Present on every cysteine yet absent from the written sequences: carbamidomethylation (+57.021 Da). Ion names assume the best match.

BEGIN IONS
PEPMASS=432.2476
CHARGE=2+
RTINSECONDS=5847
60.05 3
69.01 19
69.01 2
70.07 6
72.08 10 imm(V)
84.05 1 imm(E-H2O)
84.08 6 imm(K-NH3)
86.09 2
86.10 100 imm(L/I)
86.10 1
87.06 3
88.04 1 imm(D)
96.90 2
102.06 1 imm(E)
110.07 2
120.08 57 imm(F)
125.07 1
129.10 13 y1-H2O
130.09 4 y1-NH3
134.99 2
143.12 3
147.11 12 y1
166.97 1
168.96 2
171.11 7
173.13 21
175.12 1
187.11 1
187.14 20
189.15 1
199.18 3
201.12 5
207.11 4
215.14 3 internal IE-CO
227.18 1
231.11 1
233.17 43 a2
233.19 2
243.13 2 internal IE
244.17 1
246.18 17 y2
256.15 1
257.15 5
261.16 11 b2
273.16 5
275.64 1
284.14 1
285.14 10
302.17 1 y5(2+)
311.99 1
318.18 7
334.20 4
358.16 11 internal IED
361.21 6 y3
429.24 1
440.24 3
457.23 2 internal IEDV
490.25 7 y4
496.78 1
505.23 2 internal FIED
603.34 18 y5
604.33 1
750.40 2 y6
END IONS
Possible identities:
  LFIEDVK | probable, 95%
PTMs: none | Molecular formula: C41H66N8O12 | Precursor mass error: +0.7 ppm | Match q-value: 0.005 | Species: Mus musculus | Precursor neutral mass: 862.481 Da

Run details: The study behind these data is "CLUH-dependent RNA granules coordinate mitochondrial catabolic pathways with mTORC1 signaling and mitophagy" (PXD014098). Sampled organism(s): Mus musculus. Conditions of this sample: material: primary hepatocytes; genotype: liver-specific Cluh knockout. Enzyme: trypsin. Instrument used: Q Exactive. Fragmentation used: HCD.